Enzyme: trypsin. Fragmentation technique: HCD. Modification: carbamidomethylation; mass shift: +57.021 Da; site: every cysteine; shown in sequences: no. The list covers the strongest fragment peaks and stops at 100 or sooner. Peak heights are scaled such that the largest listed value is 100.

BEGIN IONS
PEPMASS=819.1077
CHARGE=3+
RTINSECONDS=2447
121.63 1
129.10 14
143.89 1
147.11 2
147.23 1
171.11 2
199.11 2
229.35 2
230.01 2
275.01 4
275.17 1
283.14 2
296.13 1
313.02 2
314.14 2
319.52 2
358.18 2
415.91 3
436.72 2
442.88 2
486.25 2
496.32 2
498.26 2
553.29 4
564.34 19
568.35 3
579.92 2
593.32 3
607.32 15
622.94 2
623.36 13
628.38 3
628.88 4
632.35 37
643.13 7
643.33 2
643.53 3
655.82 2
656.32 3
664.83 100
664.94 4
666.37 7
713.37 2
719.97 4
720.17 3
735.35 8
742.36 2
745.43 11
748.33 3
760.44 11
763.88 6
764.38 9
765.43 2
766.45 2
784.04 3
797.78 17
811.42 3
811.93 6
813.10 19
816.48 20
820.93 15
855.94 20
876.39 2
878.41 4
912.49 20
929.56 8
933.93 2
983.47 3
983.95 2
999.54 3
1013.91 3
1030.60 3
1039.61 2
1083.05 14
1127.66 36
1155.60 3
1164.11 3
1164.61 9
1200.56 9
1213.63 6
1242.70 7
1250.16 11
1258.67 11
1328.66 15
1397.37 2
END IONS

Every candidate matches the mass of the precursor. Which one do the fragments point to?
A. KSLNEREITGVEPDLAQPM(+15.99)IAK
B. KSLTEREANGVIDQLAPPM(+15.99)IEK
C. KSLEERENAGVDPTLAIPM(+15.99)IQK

Answer: C

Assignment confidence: confident
Explained peaks: y1-H2O = 129.10; y1 = 147.11; b2-NH3 = 199.11; y2 = 275.17; int(DPT-H2O) = 296.13; int(DPT) = 314.14; int(IPM(+15.99)) = 358.18; int(PM(+15.99)IQ) = 486.25; int(PTLAI) = 496.32; y10++ = 564.34; y5-CH4SO = 568.35; b11++ = 607.32; y5 = 632.35; b12-H2O++ = 655.82; b12-NH3++ = 656.32; b12++ = 664.83; b13++ = 713.37; y6 = 745.43; b14++ = 763.88; b14++ isotope = 764.38; prec-CH4SO+++ = 797.78; b15-H2O++ = 811.42; b15-H2O++ isotope = 811.93; prec-H2O+++ = 813.10; y7 = 816.48; b16++ = 855.94; b17++ = 912.49; y8 = 929.56; y18++ = 999.54; y9 = 1030.60; y10 = 1127.66; y21-NH3++ = 1155.60; y21++ = 1164.11; b11 = 1213.63; y11 = 1242.70; b12 = 1328.66